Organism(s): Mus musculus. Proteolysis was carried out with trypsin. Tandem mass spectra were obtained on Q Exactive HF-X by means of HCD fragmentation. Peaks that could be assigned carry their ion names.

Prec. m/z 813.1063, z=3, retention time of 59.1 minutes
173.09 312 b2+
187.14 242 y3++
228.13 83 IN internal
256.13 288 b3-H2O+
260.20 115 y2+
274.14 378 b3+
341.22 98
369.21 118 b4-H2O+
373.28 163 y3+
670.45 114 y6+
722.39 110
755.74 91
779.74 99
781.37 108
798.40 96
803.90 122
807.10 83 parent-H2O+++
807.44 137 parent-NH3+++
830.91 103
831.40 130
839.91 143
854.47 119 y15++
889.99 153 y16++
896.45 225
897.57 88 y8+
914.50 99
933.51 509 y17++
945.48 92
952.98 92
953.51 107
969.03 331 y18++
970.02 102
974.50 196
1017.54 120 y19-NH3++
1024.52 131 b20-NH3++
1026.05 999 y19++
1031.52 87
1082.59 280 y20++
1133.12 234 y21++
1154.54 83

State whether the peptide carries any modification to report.
Modifications to report: none.

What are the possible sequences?
TATINASASHSRLDDINPTVLIK
Posterior probability: 0.99
Alternatives: none

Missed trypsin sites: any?
The peptide has 1, after R12.

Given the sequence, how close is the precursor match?
Computed m/z 813.1064, giving -0.1 ppm error.